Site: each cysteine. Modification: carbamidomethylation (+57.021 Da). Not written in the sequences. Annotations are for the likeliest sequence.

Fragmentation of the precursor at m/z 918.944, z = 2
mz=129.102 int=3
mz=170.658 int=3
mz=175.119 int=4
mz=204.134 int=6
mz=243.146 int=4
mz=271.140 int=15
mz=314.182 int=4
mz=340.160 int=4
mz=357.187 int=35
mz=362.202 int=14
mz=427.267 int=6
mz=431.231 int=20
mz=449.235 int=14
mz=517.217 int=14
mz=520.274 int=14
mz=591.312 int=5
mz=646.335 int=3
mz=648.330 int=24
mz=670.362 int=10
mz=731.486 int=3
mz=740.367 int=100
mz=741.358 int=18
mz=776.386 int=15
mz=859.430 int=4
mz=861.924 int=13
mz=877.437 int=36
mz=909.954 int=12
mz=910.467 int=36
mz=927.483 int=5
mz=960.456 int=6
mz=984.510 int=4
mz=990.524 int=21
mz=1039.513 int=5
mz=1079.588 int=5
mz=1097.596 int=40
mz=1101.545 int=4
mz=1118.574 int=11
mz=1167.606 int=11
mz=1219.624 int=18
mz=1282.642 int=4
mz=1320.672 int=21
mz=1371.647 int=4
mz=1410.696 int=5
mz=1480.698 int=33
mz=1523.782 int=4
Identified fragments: 129.102 y1-H2O | 204.134 y2 | 340.160 b2-NH3 | 357.187 b2 | 362.202 y4 | 449.235 y5 | 517.217 b3 | 520.274 y6 | 591.312 y7 | 648.330 y8 | 776.386 y9 | 859.430 y10-H2O | 861.924 y16++ | 877.437 y10 | 960.456 b7 | 990.524 y11 | 1101.545 y12-NH3 | 1118.574 y12 | 1219.624 y13 | 1320.672 y14 | 1480.698 y15
Proposed sequence: NK[GG]CTTQLTQGAASGTGK
Conf.: firm, 99%
Modifications: a diglycine remnant of ubiquitin on K2
Theoretical neutral mass: 1835.8796 Da
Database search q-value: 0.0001
Protein's organism: Mus musculus
Observed mass: 1835.873 Da

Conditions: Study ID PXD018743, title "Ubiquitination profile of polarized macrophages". The sample was sourced from Mus musculus. Conditions of this sample: material: macrophages; treatment: vehicle (PBS); extract: K-ε-GG ubiquitin remnant peptide enrichment. The protease here was trypsin. Run on Q Exactive, fragmented with HCD.